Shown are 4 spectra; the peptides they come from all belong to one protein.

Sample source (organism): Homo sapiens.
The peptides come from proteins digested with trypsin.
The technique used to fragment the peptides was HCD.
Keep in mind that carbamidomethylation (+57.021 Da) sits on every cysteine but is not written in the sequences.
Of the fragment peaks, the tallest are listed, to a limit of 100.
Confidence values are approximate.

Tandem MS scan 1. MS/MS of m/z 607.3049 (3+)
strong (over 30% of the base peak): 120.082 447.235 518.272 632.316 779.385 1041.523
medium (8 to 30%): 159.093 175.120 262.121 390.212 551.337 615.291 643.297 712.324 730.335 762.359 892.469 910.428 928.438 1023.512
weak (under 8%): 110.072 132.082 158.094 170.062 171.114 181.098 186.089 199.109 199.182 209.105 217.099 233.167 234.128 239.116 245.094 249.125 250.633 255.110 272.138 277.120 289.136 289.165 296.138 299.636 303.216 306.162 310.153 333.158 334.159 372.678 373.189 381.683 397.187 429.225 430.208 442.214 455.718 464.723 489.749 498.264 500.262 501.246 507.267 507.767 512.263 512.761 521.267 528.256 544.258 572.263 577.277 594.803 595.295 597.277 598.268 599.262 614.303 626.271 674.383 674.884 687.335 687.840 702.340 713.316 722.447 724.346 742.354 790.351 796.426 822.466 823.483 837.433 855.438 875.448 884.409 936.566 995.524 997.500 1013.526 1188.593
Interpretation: WFTHASPTLFNAGTNR
Conf.: confident
What each peak is:
110.072  H immonium
120.082  F immonium
158.094  y1-17
159.093  W immonium
171.114  int PT-28
175.120  y1
181.098  int PT-18
186.089  int NA
199.109  int PT
209.105  int HA
239.116  int TH
249.125  int FT
250.633  y5-18^2
262.121  int FN
272.138  y2-17
289.165  y2
296.138  int HAS
306.162  a2
310.153  int THA
333.158  int FNA
334.159  b2
373.189  y3-17
381.683  y7-17^2
390.212  y3
397.187  int THAS
429.225  y4-18
430.208  y4-17
447.235  y4
455.718  b8-18^2
464.723  b8^2
500.262  y5-18
501.246  y5-17
512.263  b9-18^2
512.761  b9-18^2 iso1
518.272  y5
521.267  b9^2
572.263  b4
594.803  b10^2
614.303  y6-18
615.291  y6-17
632.316  y6
643.297  b5
687.335  b12^2
687.840  b12^2 iso1
702.340  a6
712.324  b6-18
730.335  b6
762.359  y7-17
779.385  y7
875.448  y8-17
892.469  y8
910.428  b8-18
928.438  b8
1013.526  a9
1023.512  b9-18
1041.523  b9
1188.593  b10

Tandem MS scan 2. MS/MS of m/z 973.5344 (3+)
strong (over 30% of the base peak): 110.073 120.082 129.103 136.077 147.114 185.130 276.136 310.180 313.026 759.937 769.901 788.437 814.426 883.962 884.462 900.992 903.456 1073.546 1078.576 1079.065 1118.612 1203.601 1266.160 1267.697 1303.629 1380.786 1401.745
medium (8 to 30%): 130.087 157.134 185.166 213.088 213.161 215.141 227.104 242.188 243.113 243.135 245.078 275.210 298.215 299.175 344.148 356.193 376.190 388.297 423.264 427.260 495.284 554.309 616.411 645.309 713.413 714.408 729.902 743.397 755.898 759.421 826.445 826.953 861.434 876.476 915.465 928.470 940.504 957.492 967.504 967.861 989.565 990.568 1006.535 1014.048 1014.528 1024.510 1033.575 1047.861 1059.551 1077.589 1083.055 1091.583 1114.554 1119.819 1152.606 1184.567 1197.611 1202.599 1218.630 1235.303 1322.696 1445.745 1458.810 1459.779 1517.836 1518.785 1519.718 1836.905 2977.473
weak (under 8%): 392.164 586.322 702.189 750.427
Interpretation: RPGAFAIYLEPWHLDIFEFLDLKK
Conf.: probable
What each peak is:
110.073  H immonium
120.082  F immonium
129.103  y1-18
130.087  y1-17
136.077  Y immonium
147.114  y1
275.210  y2
276.136  int GAF
376.190  int DIF
388.297  y3
495.284  b9^2
616.411  y5
713.413  b7
750.427  y12-18^2
759.421  y12^2
769.901  b13^2
826.445  b14^2
826.953  b14^2 iso1
876.476  b8
883.962  b15^2
884.462  b15^2 iso1
900.992  y14^2
940.504  b16^2
967.861  precursor-17^3
989.565  b9
990.568  b9 iso1
1014.048  b17^2
1078.576  b18^2
1118.612  b10
1266.160  b21^2
1267.697  y10
1322.696  b22^2
1380.786  y11
1401.745  b12
1517.836  y12

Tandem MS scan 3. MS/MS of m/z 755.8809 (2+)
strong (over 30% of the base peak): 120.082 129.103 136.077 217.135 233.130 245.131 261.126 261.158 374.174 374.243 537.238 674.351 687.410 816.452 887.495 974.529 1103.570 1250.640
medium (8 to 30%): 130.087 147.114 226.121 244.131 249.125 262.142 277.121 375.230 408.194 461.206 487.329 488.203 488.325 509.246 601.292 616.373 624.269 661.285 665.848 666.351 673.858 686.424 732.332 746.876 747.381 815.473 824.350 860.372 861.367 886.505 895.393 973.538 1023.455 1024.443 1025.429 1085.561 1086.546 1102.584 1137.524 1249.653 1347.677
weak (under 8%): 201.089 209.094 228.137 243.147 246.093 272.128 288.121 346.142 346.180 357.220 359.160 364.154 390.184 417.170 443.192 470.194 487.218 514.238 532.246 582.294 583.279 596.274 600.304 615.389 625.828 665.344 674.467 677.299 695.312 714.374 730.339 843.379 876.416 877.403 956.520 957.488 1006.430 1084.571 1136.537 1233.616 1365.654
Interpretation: YPFESAEAQ[Deamidated]LLNK
Conf.: confident
What each peak is:
120.082  F immonium
129.103  y1-18
130.087  y1-17
136.077  Y immonium
147.114  y1
201.089  int AE
217.135  int PF-28
228.137  int LN
233.130  a2
243.147  y2-18
244.131  y2-17
245.131  int PF
249.125  int FE-28
261.126  b2
261.158  y2
272.128  int AEA
277.121  int FE
288.121  int ESA
346.142  int FES-18
357.220  y3-17
359.160  int SAEA
364.154  int FES
374.174  int PFE
374.243  y3
390.184  b3-18
408.194  b3
461.206  int PFES
487.329  y4
509.246  a4
532.246  int PFESA
537.238  b4
596.274  a5
616.373  y5
624.269  b5
625.828  y11^2
661.285  int PFESAE
665.344  y12-18^2
665.848  y12-18^2 iso1
666.351  y12-18^2 iso2
674.351  y12^2
677.299  b6-18
687.410  y6
695.312  b6
746.876  precursor-18^2
747.381  precursor-18^2 iso1
816.452  y7
824.350  b7
887.495  y8
895.393  b8
956.520  y9-18
957.488  y9-17
974.529  y9
1006.430  b9-18
1024.443  b9
1085.561  y10-18
1086.546  y10-17
1103.570  y10
1137.524  b10
1233.616  y11-17
1250.640  y11
1347.677  y12

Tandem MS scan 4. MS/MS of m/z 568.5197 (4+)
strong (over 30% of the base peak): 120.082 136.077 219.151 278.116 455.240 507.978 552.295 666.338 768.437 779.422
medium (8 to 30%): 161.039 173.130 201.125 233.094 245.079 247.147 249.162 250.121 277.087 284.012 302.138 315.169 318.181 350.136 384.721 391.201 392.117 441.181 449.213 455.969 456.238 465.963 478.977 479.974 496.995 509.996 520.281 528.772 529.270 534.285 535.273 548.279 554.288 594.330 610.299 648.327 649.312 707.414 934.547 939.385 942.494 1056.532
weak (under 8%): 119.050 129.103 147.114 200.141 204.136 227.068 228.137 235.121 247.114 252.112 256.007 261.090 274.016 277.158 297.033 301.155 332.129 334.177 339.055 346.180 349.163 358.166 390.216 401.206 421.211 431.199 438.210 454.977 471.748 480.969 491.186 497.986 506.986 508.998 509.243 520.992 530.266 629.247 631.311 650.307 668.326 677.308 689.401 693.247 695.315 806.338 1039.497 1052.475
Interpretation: VFSDVM[Oxidation]EDLYNYINPHNGK
Conf.: confident
What each peak is:
120.082  F immonium
129.103  y1-18
136.077  Y immonium
147.114  y1
200.141  int IN-28
204.136  y2
219.151  a2
227.068  int ED-18
228.137  int IN
235.121  int PH
245.079  int ED
247.114  int VM[Oxidation]
247.147  b2
249.162  int LY-28
250.121  int YN-28
252.112  int HN
277.087  int M[Oxidation]E
277.158  int LY
278.116  int YN
301.155  y3-17
302.138  int SDV
318.181  y3
332.129  int FSD-18
334.177  b3
349.163  int NPH
350.136  int FSD
358.166  int EDL
390.216  y7^2
391.201  int LYN
392.117  int M[Oxidation]ED
431.199  b4-18
438.210  y4-17
441.181  int YNY
455.240  y4
471.748  y8^2
491.186  int DVM[Oxidation]E
506.986  y17^4
520.281  a5
528.772  y9^2
529.270  y9^2 iso1
530.266  b5-18
535.273  y5-17
548.279  b5
552.295  y5
610.299  y10^2
631.311  b6-64
649.312  y6-17
666.338  y6
677.308  b6-18
695.315  b6
779.422  y7
939.385  b8
942.494  y8
1039.497  y9-17
1052.475  b9
1056.532  y9

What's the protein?
Ribonucleoside-diphosphate reductase large subunit (RRM1, P23921).

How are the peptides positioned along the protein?
VFSDVMEDLYNYINPHNGK (93-111), WFTHASPTLFNAGTNR (197-212), RPGAFAIYLEPWHLDIFEFLDLKK (293-316), YPFESAEAQLLNK (517-529).

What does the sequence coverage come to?
That is 72 of 792 residues, so 9%.